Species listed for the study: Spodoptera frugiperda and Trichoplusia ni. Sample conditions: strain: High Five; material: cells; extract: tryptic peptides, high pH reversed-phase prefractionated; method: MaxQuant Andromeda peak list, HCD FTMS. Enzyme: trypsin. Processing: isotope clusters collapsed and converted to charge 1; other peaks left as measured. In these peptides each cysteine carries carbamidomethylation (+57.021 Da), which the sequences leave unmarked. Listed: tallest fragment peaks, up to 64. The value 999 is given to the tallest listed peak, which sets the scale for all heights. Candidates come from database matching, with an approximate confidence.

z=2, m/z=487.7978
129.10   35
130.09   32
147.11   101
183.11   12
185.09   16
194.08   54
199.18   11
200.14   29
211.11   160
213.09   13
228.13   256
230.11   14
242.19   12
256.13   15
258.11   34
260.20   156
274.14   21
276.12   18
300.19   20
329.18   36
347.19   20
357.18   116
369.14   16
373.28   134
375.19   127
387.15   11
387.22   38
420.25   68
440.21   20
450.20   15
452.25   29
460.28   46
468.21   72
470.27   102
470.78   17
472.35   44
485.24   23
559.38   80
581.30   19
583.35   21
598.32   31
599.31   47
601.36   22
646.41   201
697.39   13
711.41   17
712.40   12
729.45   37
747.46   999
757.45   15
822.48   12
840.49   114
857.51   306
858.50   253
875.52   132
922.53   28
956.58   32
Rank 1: VQTSSVIIK
Assignment confidence: secure, 99%
Other candidates: -
Share of listed intensity explained: 77% | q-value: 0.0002 | From protein: Eukaryotic translation initiation factor 3 subunit G (LOC113494963, A0A7E5VLY5) | Residues: 121-129
Fragment annotation: 147.11 y1+ | 260.20 y2+ | 373.28 y3+ | 472.35 y4+ | 559.38 y5+ | 646.41 y6+ | 747.46 y7+ | 875.52 y8+ | 228.13 b2+ | 329.18 b3+ | 129.10 y1-H2O+ | 130.09 y1-NH3+ | 242.19 y2-H2O+ | 729.45 y7-H2O+ | 857.51 y8-H2O+ | 858.50 y8-NH3+ | 211.11 b2-NH3+ | 485.24 b5-H2O+ | 697.39 b7-H2O+ | 200.14 a2+ | 230.11 internal QT | 256.13 internal SSV-H2O | 258.11 internal TSS-H2O | 274.14 internal SSV | 276.12 internal TSS | 300.19 internal SVI | 375.19 internal TSSV | 387.22 internal SSVI